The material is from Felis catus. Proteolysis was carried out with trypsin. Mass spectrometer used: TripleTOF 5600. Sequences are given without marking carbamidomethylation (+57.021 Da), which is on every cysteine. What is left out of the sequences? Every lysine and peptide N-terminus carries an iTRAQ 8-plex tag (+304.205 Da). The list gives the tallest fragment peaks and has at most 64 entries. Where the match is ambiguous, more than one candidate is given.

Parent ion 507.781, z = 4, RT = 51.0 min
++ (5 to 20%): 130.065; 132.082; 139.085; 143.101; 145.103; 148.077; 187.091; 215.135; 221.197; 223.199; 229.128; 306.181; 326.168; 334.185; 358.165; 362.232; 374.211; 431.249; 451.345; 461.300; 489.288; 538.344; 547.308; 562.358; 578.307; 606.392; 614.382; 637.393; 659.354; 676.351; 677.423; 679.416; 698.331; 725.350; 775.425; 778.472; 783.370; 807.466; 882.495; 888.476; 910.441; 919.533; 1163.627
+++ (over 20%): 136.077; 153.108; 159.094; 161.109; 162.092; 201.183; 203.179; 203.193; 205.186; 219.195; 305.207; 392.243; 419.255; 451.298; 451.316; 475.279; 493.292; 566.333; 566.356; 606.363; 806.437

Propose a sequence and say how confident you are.
STLAEIEDWLDK (99%)

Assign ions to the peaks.
159.094 = immonium W | 392.243 = b1+ | 451.316 = y1+ | 475.279 = b2-H2O+ | 493.292 = b2+ | 566.356 = y2+ | 676.351 = y8++ | 677.423 = b4+ | 679.416 = y3+ | 919.533 = b6+ | 1163.627 = b8+

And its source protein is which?
C2 domain-containing protein (MYOF, A0ABI7XJ63), residues 749 to 760.

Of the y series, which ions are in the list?
y1, y2, y3 and y8.

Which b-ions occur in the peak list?
b1, b2, b4, b6 and b8.